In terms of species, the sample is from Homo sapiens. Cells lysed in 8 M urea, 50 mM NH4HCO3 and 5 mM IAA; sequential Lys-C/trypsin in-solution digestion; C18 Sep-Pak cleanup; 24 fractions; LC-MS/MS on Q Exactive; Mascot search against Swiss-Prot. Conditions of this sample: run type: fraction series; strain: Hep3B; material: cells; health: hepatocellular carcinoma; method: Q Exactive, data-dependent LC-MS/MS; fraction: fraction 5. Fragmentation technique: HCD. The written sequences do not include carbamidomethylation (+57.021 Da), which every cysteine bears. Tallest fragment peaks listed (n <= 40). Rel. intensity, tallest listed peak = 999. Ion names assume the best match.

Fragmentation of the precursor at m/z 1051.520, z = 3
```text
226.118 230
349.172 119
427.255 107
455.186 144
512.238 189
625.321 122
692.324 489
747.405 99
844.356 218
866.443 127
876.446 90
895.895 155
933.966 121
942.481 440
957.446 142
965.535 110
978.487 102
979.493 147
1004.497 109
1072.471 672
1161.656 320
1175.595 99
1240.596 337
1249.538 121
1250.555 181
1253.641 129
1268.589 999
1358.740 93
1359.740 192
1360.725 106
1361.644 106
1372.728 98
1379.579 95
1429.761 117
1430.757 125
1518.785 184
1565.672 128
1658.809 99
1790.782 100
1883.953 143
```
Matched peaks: 349.172 y3 +SDK, 512.238 y4 +Y, 625.321 y5 +I, 965.535 y8 +VQI, 1161.656 y10 +PV, 1372.728 y12 +PN, 1429.761 y13 +G, 1883.953 y17, 942.481 y17 2+, 1518.785 y27 2+, 844.356 b7, 957.446 b8 +I, 1072.471 b9 +D, 1268.589 b11 +PV, 933.966 y17-NH3 2+, 455.186 b4-NH3, 1240.596 a11, 226.118 int. PQ, 1430.757 y13 iso1
Rank 1: DRAEWADIDPVPQNDGPNPVVQIIYSDK via the M+1 peak
P(correct): 0.90
Mods: none | Calculated mass: 3150.5258 Da | Explained intensity: 63% | Bonds covered: 12 of 27 | Protein: Protein farnesyltransferase/geranylgeranyltransferase type-1 subunit alpha (FNTA, P49354) | Position in protein: 68-95 | Species: Homo sapiens | Residues the ladder does not order: R2-D7, P10-V11, P12-D15, P17-N18, P19-V20, V21-I23, S26-K28